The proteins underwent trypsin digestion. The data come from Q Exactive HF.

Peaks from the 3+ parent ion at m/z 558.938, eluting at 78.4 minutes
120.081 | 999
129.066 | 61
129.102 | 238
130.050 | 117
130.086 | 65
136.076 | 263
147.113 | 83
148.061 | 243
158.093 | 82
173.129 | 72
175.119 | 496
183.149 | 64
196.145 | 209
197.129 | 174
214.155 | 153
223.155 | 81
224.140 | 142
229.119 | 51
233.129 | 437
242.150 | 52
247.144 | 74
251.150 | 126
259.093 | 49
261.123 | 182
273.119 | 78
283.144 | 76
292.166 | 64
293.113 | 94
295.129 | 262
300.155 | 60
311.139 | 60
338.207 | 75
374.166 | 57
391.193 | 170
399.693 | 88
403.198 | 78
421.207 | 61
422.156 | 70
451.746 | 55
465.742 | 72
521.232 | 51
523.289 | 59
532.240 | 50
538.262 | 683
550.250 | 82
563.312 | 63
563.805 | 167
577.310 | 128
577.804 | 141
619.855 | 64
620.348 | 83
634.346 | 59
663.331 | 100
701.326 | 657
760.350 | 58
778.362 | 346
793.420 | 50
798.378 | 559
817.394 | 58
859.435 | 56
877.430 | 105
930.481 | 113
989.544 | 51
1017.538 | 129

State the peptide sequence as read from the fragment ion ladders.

The precursor ion at m/z 558.938 carries charge 3+, so its neutral mass is 1673.792 Da.

Reading the y ions from the C-terminus, with water plus a proton (19.018) as the start:
y1 175.119: +156.101 = R
y3 391.193: +216.074 = perhaps D + T, or E + S (order unknown)
y4 538.262: +147.069 = F
y5 701.326: +163.064 = Y
y6 798.378: +97.052 = P
Difference between MH+ and the last y ion: 876.42 = a gap (residues unknown)

b series, N-terminal end first, starting from the mass of a proton (1.007):
b2 292.166: +291.159 = perhaps K + Y (order unknown)
b3 421.207: +129.041 = E
b4 550.250: +129.043 = E
b5 663.331: +113.081 = L/I
b6 778.362: +115.031 = D
b7 877.430: +99.068 = V

From these steps alone: [291.159 Da]EELDVPYF[216.074 Da]R. Mass does not tell L from I, so L stands for either.

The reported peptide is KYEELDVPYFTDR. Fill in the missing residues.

Gap 291.159 -> KY (291.158)
Gap 216.074 -> TD (216.075)
Total: 1673.794 Da calculated, 1673.792 Da from the precursor.

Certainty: almost certain
Ion assignments: 175.119: y1; 391.193: y3; 538.262: y4; 701.326: y5; 798.378: y6; 399.693: y6^2; 292.166: b2; 421.207: b3; 550.250: b4; 663.331: b5; 778.362: b6; 877.430: b7; 158.093: y1-NH3; 273.119: y2-NH3; 374.166: y3-NH3; 521.232: y4-NH3; 261.123: y4-NH3^2; 403.198: b3-H2O; 532.240: b4-H2O; 760.350: b6-H2O; 197.129: internal VP; 229.119: internal LD; 259.093: internal EE; 283.144: internal YF-CO; 293.113: internal YE; 311.139: internal YF; 422.156: internal YEE; 120.081: F immonium; 136.076: Y immonium